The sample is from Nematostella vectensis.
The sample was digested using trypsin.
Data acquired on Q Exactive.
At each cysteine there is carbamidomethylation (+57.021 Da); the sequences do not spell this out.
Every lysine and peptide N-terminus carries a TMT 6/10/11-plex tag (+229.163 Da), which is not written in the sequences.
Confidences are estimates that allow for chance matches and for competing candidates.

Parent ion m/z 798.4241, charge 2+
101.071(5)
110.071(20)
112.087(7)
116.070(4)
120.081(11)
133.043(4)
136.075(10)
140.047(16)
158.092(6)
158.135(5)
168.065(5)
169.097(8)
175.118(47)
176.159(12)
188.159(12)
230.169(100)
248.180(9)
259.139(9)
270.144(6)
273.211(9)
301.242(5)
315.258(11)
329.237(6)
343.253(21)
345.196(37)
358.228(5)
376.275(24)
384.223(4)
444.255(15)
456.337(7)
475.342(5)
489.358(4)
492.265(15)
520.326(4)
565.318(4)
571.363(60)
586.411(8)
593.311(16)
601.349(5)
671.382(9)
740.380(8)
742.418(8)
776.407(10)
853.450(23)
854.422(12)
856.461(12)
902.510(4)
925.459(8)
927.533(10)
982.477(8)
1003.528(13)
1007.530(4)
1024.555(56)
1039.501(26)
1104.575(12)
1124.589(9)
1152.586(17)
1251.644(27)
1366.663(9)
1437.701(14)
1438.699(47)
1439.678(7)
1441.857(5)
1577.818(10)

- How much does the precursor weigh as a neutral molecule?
  In daltons, 1594.834, from (m/z − 1.00728) × 2.

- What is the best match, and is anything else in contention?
  DFTFNAGGLPATR
Conf.: confident, 99%
Runners-up: none

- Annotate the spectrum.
  imm. R-NH3 112.087, imm. F 120.081, y1-NH3+ 158.092, y1+ 175.118, whole tag 230.169, y2-NH3+ 259.139, internal PAT 270.144, b1+ 345.196, y4+ 444.255, b2+ 492.265, a3+ 565.318, b3+ 593.311, y7+ 671.382, b4+ 740.380, y8+ 742.418, b5+ 854.422, y9+ 856.461, b6+ 925.459, b7+ 982.477, y10+ 1003.528, b8+ 1039.501, y11+ 1104.575, a9+ 1124.589, b9+ 1152.586, y12+ 1251.644

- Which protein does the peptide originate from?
  Menin (NEMVEDRAFT_v1g241841, A7RZU9), residues 77 to 89.